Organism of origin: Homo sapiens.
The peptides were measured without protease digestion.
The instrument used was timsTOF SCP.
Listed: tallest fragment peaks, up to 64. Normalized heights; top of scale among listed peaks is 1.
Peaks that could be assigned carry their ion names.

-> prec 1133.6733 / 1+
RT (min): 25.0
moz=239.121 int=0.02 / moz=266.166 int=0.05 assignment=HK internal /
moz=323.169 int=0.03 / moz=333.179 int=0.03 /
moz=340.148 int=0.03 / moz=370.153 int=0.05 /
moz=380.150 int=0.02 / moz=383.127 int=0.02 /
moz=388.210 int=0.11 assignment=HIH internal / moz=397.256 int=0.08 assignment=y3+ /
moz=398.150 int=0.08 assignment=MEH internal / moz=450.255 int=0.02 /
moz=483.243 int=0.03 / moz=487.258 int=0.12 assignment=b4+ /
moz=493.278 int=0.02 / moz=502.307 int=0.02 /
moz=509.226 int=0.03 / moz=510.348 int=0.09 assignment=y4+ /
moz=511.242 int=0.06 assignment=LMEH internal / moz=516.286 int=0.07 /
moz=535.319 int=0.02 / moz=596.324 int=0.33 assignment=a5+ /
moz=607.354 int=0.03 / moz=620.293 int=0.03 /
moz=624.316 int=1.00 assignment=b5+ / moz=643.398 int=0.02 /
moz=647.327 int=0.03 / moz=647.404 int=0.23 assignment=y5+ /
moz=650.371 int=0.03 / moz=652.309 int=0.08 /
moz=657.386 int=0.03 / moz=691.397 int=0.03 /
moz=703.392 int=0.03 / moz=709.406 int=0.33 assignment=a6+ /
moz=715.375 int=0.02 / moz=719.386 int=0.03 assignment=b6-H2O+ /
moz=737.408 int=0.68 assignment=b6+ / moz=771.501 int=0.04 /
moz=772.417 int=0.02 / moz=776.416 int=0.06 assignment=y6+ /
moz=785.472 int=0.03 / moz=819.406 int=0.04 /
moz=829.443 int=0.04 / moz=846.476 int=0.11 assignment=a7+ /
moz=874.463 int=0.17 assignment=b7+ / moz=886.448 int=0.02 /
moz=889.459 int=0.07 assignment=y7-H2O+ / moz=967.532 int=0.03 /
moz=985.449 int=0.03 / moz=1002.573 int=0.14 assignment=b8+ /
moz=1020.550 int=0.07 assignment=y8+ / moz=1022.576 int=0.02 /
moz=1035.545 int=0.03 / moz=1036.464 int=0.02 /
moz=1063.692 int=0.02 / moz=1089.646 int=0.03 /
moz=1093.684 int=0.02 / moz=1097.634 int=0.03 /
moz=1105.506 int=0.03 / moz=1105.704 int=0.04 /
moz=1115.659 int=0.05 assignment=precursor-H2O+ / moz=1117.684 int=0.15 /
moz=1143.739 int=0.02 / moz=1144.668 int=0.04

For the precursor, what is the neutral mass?
1132.666 Da, where the mass equals 1 times (m/z − 1.00728).

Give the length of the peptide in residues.
Its length is 9 residues.

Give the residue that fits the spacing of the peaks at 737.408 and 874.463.
They sit 137.055 apart, and that matches histidine (H) (residue mass 137.059).

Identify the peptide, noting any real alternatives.
ILMEHIHKL (0.99)

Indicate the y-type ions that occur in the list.
y3, y4, y5, y6 and y8.